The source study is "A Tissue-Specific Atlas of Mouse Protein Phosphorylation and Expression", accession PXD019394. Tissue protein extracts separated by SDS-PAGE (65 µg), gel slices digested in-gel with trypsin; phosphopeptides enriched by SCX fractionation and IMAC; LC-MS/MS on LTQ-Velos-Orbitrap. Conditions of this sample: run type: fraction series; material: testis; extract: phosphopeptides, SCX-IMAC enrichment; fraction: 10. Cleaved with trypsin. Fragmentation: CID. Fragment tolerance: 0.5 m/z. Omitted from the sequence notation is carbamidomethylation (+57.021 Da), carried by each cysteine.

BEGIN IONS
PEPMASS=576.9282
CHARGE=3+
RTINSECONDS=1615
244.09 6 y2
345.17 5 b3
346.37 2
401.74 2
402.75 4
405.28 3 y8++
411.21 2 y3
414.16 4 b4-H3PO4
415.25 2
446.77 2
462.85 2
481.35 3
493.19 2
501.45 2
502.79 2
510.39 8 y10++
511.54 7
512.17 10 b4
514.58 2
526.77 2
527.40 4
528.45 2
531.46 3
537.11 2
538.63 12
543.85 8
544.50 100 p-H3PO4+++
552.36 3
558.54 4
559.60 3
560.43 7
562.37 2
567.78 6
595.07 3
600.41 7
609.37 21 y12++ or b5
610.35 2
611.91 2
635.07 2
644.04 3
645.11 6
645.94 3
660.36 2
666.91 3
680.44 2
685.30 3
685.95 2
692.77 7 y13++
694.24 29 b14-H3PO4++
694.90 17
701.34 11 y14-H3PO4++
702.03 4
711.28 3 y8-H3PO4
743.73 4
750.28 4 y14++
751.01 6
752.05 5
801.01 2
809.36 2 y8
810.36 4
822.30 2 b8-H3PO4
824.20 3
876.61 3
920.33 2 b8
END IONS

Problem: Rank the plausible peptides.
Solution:
1. TKDS[+79.9663]PTPLGGGRAS[+79.9663]PK [0.85]
2. TKDSPT[+79.9663]PLGGGRAS[+79.9663]PK [0.10]
Too few site-determining ions to place the modification firmly.